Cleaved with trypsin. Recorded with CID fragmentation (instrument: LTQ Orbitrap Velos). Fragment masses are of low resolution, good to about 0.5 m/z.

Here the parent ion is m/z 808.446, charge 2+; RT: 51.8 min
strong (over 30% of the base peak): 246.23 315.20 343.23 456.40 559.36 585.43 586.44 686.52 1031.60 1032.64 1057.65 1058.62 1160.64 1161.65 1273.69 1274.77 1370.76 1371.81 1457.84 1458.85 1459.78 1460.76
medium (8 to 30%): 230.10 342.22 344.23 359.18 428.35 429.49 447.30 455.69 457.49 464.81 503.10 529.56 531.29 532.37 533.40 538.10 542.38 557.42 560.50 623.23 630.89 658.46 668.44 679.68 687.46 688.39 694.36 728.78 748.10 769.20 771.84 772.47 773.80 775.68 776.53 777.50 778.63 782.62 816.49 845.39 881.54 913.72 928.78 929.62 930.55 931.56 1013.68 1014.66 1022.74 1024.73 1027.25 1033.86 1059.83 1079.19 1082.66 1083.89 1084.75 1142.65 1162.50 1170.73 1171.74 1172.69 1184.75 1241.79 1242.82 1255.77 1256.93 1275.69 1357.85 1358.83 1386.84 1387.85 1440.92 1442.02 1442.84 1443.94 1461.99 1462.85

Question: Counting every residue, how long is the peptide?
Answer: 12 residues long.

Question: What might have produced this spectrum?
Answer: [+229.1629]-LLETNQELAEAR
Probability correct: 99%

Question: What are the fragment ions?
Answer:
246.23,y2+
315.20,a1+
343.23,b1+
428.35,a2+ or y4-H2O+
456.40,b2+
457.49,b2+ 13C
542.38,y5-NH3+
557.42,a3+
559.36,y5+
560.50,y5+ 13C
585.43,b3+
586.44,b3+ 13C
658.46,a4+
668.44,b4-H2O+
686.52,b4+
687.46,b4+ 13C
688.39,y6+
772.47,a5+
782.62,b5-H2O+
816.49,y7+
930.55,y8+
931.56,y8+ 13C
1031.60,y9+
1032.64,y9+ 13C
1057.65,b7+
1058.62,b7+ 13C
1160.64,y10+
1161.65,y10+ 13C
1170.73,b8+
1171.74,b8+ 13C
1241.79,b9+
1242.82,b9+ 13C
1273.69,y11+
1274.77,y11+ 13C
1370.76,b10+
1371.81,b10+ 13C

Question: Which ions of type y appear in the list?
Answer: y2, y5, y6, y7, y8, y9, y10 and y11.